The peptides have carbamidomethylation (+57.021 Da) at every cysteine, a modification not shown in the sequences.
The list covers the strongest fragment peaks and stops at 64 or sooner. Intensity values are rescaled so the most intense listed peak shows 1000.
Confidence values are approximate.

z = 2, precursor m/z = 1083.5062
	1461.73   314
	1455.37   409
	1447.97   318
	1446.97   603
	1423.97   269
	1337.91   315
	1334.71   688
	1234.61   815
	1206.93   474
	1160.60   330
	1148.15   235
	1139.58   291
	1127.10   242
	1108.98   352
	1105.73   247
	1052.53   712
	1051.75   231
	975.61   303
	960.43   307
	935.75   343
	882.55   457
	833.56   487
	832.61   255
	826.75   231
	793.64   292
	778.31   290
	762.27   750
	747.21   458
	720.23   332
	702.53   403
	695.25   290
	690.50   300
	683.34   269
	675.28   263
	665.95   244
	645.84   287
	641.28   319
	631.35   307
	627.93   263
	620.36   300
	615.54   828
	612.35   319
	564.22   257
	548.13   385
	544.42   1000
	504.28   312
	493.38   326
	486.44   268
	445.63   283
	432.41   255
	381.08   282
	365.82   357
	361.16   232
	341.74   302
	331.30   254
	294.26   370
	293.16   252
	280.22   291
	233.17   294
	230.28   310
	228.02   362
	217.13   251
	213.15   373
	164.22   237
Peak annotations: 381.08 -> y(3)+; 544.42 -> y(4)+; 778.31 -> y(6)+; 1234.61 -> y(10)+; 1446.97 -> y(12)+; 720.23 -> b(7)+; 833.56 -> b(8)+; 293.16 -> y(2)-NH3+; 631.35 -> b(6)-H2O+; 702.53 -> b(7)-H2O+; 1447.97 -> y(12)+ isotope
Peptide: SGELDM[+15.9949]AIVQNDVAYYAYK
Probability correct: 0.90
Modified residues: oxidation on M6; Bond coverage: 6 of 18; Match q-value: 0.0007

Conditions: Protease used: trypsin. Fragmentation by HCD. Low-resolution MS/MS; allow 0.5 m/z on fragment masses.